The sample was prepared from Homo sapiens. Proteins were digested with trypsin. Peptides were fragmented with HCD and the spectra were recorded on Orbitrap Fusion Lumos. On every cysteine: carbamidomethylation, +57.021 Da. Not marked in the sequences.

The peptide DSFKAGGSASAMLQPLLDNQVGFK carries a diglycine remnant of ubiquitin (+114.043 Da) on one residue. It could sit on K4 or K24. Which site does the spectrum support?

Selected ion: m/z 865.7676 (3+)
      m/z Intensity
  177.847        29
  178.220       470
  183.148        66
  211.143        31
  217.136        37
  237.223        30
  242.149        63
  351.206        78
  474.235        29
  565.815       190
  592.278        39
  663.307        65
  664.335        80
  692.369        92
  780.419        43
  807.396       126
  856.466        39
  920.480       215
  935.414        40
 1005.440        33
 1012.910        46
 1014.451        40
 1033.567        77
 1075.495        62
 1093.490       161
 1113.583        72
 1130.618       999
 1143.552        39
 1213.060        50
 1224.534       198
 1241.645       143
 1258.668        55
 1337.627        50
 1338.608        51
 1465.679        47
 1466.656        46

The site of modification is K4; the peptide is DSFK(+114.04)AGGSASAMLQPLLDNQVGFK. The assignment to K4 agrees with y8 at 920.480, y10 at 1130.618 and b12 at 1224.534, while the assignment to K24 does not.

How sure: confident
Explained peaks:
internal PL-CO 183.15
internal PL 211.14
internal LQ 242.15
y3 351.21
y10++ 565.82
b4 592.28
b5 663.31
y6 692.37
y7 807.40
y8 920.48
b9 935.41
b10-NH3 1005.44
y9 1033.57
b11-H2O 1075.50
b11 1093.49
y10-NH3 1113.58
y10 1130.62
b12 1224.53
y11-NH3 1241.65
y11 1258.67
b13 1337.63
b14 1465.68